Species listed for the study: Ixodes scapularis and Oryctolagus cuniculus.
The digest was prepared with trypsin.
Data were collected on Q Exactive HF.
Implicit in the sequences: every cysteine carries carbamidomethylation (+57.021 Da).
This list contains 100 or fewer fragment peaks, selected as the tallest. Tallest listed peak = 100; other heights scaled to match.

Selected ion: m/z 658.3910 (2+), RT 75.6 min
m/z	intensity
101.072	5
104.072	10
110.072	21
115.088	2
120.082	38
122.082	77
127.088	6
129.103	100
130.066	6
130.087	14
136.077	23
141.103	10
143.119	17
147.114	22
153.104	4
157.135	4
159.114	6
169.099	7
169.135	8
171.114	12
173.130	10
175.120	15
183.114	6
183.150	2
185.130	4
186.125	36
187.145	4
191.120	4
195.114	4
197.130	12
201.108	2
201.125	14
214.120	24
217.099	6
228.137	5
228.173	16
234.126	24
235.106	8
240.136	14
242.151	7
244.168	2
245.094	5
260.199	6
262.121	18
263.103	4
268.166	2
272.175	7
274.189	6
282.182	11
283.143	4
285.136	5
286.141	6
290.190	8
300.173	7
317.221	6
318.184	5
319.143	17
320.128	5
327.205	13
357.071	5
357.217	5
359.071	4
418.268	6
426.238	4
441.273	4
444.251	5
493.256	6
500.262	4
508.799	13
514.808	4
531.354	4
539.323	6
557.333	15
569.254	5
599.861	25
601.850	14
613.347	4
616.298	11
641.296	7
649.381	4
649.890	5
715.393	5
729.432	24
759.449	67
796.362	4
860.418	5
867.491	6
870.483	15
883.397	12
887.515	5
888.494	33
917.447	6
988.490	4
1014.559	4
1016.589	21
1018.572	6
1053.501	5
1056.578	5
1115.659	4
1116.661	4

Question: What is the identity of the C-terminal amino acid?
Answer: It is lysine (K).

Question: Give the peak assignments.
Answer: y1 +K = 147.114, y2 +I = 260.199, y3 +G = 317.221, y4 +T = 418.268, y5 +L = 531.354, y7 +PM = 759.449, y8 +E = 888.494, y9 +K = 1016.589, y9^2 = 508.799, y10 +V = 1115.659, y11^2 +S = 601.850, b2 +IS = 201.125, b5 +VKE = 557.333, b10 = 1056.578, y1-H2O = 129.103, y1-NH3 = 130.087, y8-H2O = 870.483, b2-H2O = 183.114, b3-H2O = 282.182, b5-H2O = 539.323, a2 = 173.130, p-H2O^2 = 649.381, VKE internal = 357.217, SVKE internal = 444.251, PMLTGI internal = 613.347, y10 isotope = 1116.661

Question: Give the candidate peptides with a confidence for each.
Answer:
#1 ISVKEPMLTGIK, almost certain, 99%
Probably mixed in: NFGLSSSEGFNR/2 at m/z 657.81, with y1 = 175.120, b2 = 262.121, b3 = 319.143, y4 = 493.256, y7 = 796.362, y8 = 883.397, y10 = 1053.501